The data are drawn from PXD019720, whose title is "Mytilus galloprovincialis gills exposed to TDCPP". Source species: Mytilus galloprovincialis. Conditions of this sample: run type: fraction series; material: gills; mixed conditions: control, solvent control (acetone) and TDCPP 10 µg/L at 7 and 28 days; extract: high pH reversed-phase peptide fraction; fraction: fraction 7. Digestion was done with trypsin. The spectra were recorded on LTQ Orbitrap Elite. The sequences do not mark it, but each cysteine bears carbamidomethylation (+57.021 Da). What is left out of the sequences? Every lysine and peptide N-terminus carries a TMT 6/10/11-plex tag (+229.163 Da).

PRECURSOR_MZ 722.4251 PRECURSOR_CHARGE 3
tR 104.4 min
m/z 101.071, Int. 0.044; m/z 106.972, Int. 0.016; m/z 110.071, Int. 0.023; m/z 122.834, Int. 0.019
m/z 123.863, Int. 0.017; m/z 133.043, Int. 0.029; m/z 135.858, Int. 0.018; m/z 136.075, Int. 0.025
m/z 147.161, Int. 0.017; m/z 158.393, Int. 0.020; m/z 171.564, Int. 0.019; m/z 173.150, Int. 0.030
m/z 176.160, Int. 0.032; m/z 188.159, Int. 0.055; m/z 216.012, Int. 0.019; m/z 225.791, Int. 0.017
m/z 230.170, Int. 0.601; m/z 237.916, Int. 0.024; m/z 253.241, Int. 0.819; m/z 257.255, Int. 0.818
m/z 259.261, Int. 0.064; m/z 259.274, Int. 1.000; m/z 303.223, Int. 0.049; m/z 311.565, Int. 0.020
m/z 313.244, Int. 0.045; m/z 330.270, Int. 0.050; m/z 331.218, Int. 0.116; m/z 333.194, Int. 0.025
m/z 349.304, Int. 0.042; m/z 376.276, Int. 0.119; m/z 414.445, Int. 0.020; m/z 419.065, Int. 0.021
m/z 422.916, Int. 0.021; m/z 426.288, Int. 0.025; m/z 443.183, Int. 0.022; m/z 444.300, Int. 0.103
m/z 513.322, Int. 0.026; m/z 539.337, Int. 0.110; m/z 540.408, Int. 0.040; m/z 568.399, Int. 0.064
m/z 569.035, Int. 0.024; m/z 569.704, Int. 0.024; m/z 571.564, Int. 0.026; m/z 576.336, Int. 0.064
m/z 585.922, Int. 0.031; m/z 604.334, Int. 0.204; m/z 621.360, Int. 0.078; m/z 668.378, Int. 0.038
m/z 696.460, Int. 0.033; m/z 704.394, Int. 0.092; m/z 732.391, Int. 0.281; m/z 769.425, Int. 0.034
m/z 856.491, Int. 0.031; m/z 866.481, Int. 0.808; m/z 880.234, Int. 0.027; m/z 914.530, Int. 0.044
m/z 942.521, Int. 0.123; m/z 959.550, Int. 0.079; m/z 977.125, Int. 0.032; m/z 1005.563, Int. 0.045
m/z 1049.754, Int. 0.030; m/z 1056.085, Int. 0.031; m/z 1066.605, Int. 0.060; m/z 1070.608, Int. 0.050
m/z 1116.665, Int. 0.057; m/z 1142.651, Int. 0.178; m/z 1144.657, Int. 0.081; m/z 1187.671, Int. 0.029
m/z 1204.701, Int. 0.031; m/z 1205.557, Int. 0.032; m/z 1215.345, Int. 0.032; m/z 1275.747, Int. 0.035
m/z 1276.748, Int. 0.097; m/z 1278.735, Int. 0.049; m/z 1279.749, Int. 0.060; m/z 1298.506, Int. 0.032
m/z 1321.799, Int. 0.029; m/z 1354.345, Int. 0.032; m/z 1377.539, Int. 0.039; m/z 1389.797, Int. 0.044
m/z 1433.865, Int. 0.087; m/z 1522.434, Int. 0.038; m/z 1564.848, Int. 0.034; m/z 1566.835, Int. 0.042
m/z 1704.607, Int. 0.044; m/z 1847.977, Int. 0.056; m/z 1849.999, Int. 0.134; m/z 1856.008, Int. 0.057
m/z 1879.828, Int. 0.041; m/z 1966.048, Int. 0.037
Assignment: TLCQPLKPTEYK
Reliability: near certain, 99%
Runners-up: none
PTMs: only the fixed ones
Chemical formula: C90[13C]12H168N19[15N]3O26S
Calculated mass: 2164.2534 Da
Error: +0.0 ppm
Intensity explained: 37%
Observed mass: 2164.253 Da
Order not fixed by the main ion series: P5-L6
What each peak is: 376.28 is y1, 539.34 is y2, 668.38 is y3, 769.43 is y4, 866.48 is y5, 1433.87 is y8, 331.22 is b1, 444.30 is b2, 604.33 is b3, 732.39 is b4, 942.52 is b6, 426.29 is b2-H2O, 303.22 is a1, 576.34 is a3, 704.39 is a4, 914.53 is a6, 568.40 is int PLK, 696.46 is int QPLK, 101.07 is Q immonium, 133.04 is C(cam) immonium, 136.08 is Y immonium, 230.17 is intact tag